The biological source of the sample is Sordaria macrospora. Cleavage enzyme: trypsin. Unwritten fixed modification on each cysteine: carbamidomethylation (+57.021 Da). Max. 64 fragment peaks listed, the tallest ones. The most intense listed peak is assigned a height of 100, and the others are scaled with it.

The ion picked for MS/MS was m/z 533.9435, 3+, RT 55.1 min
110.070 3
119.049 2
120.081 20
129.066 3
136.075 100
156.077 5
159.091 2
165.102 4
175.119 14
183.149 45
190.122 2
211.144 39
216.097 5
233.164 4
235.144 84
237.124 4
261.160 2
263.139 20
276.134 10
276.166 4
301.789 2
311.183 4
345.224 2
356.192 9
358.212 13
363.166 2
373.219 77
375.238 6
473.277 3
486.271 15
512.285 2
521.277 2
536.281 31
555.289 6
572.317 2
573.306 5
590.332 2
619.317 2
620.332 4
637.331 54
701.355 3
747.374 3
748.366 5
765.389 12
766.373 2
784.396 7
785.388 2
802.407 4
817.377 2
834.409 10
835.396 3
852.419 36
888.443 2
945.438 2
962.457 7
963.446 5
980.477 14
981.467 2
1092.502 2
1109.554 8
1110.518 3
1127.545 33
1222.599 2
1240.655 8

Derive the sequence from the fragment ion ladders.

Precursor: m/z 533.9435; charge: 3+; neutral mass: 1598.809 Da.

y-ion series, C-terminus onward, starting at 19.018 (water plus a proton):
y1 175.119: +156.101 = R
y2 276.166: +101.047 = T
y3 373.219: +97.053 = P
y4 536.281: +163.062 = Y
y5 637.331: +101.050 = T
y6 765.389: +128.058 = Q
y7 852.419: +87.030 = S
y8 980.477: +128.058 = Q
y9 1127.545: +147.068 = F
Subtract the last y ion from the whole peptide (MH+): 472.27 = a gap, left open

b ladder as read from the N-terminus, with a proton (1.007) as the base:
b2 263.139: +262.132 = maybe V + Y; order not shown
b4 473.277: +210.138 = maybe L/I + P; order not shown

Together the steps give {262.132}{210.138}FQSQTYPTR, with each open stretch written as its mass.

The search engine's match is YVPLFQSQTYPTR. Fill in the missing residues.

262.132: YV, 262.132 by calculation
210.138: PL, 210.137 by calculation
Peptide mass: 1598.809 Da (calculated).

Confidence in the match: very high, 99%
Fragment annotation: 120.081 Imm-F, 136.075 Imm-Y, 175.119 y1+, 183.149 internal PL-CO, 211.144 internal PL, 216.097 internal QS, 233.164 internal LF-CO, 235.144 a2+, 261.160 internal LF, 263.139 b2+, 276.134 internal FQ, 276.166 y2+, 356.192 y3-NH3+, 358.212 internal PLF, 363.166 internal FQS, 373.219 y3+, 473.277 b4+, 486.271 internal PLFQ, 536.281 y4+, 573.306 internal PLFQS, 619.317 y5-H2O+, 637.331 y5+, 747.374 y6-H2O+, 748.366 y6-NH3+, 765.389 y6+, 834.409 y7-H2O+, 835.396 y7-NH3+, 852.419 y7+, 963.446 y8-NH3+, 980.477 y8+, 1110.518 y9-NH3+, 1127.545 y9+